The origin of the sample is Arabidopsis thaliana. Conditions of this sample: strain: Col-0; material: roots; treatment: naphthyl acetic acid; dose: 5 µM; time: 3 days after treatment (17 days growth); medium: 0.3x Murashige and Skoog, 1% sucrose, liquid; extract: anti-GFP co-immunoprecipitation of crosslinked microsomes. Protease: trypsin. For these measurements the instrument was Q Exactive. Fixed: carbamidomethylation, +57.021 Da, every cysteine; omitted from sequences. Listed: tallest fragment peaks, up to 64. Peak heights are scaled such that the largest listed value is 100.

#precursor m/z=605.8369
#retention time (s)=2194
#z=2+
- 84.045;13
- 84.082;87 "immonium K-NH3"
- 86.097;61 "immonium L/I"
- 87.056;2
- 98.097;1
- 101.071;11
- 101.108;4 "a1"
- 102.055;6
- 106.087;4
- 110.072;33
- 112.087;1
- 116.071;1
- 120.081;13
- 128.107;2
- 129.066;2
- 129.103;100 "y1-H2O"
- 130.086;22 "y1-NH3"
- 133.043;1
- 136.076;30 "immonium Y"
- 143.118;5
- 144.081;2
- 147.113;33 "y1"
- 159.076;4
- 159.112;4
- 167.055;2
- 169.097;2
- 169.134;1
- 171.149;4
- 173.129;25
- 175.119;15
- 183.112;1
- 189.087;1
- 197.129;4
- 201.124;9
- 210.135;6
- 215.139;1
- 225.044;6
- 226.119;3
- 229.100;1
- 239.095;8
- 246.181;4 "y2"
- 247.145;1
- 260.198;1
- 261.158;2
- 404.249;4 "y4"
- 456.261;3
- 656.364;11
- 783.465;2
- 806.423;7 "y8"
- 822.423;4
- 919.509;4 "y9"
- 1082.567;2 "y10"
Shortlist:
1) KYLSVTDGTVK (near certain, 99%)
Chemical formula: C54H91N13O18
Theoretical neutral mass: 1209.6605 Da
Precursor mass error: -1.0 ppm
Bond coverage: 6 of 10
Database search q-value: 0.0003
Order not fixed by the main ion series: S4-D7, G8-T9